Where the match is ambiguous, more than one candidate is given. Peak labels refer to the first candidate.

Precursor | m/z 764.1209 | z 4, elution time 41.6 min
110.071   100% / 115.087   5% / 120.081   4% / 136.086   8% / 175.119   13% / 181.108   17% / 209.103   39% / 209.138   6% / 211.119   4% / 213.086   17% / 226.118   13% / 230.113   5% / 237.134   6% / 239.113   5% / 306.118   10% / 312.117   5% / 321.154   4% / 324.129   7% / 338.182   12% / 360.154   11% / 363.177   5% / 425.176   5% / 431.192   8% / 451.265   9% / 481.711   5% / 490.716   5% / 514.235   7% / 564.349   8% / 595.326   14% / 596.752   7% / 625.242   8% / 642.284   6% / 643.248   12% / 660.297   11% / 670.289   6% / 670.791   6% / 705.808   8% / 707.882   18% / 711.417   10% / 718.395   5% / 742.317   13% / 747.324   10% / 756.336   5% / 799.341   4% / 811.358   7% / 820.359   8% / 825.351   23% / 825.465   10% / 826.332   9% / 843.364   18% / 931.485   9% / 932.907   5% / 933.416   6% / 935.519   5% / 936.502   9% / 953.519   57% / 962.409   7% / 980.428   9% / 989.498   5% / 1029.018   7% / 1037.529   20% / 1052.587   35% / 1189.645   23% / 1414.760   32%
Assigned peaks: 175.12 [y1 +R]; 338.18 [y2 +Y]; 451.27 [y3 +L]; 564.35 [y4 +L]; 711.42 [y5 +F]; 825.47 [y6 +N]; 953.52 [y7 +Q]; 1052.59 [y8 +V]; 1189.65 [y9 +H]; 595.33 [y9²⁺]; 1414.76 [y11 +PQ]; 707.88 [y11²⁺]; 931.49 [y15²⁺]; 1037.53 [y17²⁺ +PD]; 209.10 [b2 +HA]; 324.13 [b3 +N(+0.98)]; 425.18 [b4 +T]; 643.25 [b6 +SM]; 742.32 [b7 +V]; 843.36 [b8 +T]; 980.43 [b9 +H]; 490.72 [b9²⁺]; 596.75 [b11²⁺ +PD]; 670.29 [b12²⁺ +F]; 705.81 [b13²⁺ +A]; 756.34 [b14²⁺ +T]; 820.36 [b15²⁺ +Q]; 932.91 [b17²⁺ +PQ]; 321.15 [y2-NH3]; 1029.02 [y17-NH3²⁺]; 306.12 [b3-H2O]; 625.24 [b6-H2O]; 825.35 [b8-H2O]; 826.33 [b8-NH3]; 962.41 [b9-H2O]; 481.71 [b9-H2O²⁺]; 747.32 [b14-H2O²⁺]; 811.36 [b15-H2O²⁺]; 181.11 [a2]; 209.14 [internal HV-CO]; 211.12 [internal TH-CO]; 213.09 [internal PD]; 226.12 [internal QP]; 230.11 [internal TQ]; 237.13 [internal HV]; 239.11 [internal TH]; 360.15 [internal PDF]; 363.18 [internal PQH]; 431.19 [internal PDFA]; 660.30 [internal PDFATQ]; 110.07 [immonium H]; 120.08 [immonium F]; 670.79 [b12²⁺ isotope]; 933.42 [b17²⁺ isotope]
Best hit: HAN(+0.98)TSMVTHPDFATQPQHVQNFLLYR - 0.99
Elemental formula: C136H201N39O40S | Monoisotopic mass: 3052.4614 Da | Precursor mass error: -2.3 ppm | Explained intensity: 92% | Source protein: N-acetyllactosaminide beta-1,3-N-acetylglucosaminyltransferase 3 (B3GNT3, Q9Y2A9) | Protein positions: 62-87 | Taxon: Homo sapiens | Measured neutral mass: 3052.454 Da | Residues whose order the peaks leave open: H1-A2, S5-M6, P10-D11, P16-Q17

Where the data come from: Biological source: Homo sapiens. MS/MS fragmentation: HCD.